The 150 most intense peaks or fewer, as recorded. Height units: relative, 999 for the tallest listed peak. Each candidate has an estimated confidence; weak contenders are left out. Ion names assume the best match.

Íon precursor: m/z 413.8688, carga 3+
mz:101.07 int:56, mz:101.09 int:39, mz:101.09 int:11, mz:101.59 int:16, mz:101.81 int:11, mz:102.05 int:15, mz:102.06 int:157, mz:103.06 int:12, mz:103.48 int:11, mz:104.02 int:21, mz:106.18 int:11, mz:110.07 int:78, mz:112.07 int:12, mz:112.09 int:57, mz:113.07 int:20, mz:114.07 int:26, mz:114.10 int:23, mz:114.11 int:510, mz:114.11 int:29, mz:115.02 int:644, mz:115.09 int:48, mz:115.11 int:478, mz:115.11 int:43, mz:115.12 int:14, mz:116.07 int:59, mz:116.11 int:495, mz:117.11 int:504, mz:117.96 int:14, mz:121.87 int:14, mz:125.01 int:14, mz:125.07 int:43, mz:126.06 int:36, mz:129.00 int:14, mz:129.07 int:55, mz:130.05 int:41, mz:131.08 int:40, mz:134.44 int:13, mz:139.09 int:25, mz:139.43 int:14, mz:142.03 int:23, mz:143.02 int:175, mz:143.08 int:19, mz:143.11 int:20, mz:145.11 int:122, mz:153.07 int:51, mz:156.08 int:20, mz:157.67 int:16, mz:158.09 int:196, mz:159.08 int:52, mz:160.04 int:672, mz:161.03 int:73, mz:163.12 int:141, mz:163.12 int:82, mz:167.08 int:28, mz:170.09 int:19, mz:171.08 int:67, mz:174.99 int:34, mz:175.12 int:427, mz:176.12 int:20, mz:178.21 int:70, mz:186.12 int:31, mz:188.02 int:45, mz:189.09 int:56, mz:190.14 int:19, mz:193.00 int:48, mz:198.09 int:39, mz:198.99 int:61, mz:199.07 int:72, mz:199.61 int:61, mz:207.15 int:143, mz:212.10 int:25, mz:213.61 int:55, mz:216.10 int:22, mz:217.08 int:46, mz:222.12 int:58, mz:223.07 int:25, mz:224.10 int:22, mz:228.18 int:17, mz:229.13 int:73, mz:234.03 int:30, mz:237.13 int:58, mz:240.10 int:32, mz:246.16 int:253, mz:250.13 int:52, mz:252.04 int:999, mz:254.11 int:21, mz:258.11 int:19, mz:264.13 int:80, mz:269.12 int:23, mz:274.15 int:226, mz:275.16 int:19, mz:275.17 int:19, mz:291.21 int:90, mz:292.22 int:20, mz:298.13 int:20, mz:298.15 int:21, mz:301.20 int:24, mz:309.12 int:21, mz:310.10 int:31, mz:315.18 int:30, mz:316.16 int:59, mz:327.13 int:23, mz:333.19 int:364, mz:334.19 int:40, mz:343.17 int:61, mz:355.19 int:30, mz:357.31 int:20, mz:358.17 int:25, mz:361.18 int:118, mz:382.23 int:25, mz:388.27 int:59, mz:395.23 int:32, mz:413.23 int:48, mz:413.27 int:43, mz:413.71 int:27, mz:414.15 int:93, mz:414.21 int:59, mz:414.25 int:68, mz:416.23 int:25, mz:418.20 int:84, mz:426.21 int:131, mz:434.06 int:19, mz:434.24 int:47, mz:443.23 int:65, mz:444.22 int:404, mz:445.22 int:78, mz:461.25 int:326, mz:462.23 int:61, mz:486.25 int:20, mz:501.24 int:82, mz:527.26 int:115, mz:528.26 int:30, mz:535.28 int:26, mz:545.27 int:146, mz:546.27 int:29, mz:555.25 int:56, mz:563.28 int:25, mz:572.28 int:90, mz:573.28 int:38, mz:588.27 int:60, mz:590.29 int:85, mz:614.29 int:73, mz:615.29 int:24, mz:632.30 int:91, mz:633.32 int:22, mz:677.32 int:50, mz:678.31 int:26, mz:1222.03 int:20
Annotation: {"175.12": "y1+ +R", "246.16": "y2+ +A", "333.19": "y3+ +S", "461.25": "y4+ +Q", "590.29": "y5+ +E", "677.32": "y6+ +S", "274.15": "b1+ +(+144.10)-E", "361.18": "b2+ +S", "462.23": "b3+ +T", "563.28": "b4+ +T", "158.09": "y1-NH3+", "229.13": "y2-NH3+", "315.18": "y3-H2O+", "316.16": "y3-NH3+", "443.23": "y4-H2O+", "222.12": "y4-H2O++", "572.28": "y5-H2O+", "343.17": "b2-H2O+", "444.22": "b3-H2O+", "545.27": "b4-H2O+", "632.30": "b5-H2O+", "434.24": "a3+", "535.28": "a4+", "101.07": "imm(Q)", "102.06": "imm(E)", "112.09": "imm(R-NH3)", "145.11": "intact tag", "114.10": "tag reporter", "114.11": "tag reporter", "114.11": "tag reporter", "115.11": "tag reporter", "115.11": "tag reporter", "115.12": "tag reporter", "116.11": "tag reporter", "117.11": "tag reporter", "103.06": "imm(E) M+1", "176.12": "y1+ M+1", "275.16": "b1+ M+1", "334.19": "y3+ M+1", "445.22": "b3-H2O+ M+1", "546.27": "b4-H2O+ M+1", "573.28": "y5-H2O+ M+1"}
Ranking: {"(+144.10)-ESTTSEQSAR": 0.99}
Elemental formula: C45[13C]3H82N15[15N]O22 | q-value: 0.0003 | Residues whose order the peaks leave open: none

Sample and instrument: The sample was sourced from Mus musculus. Experimental condition: material: sperm; itraq mix: Cmtm4 knockout and wild type. Digestion protease: trypsin. Instrument of acquisition: Q Exactive.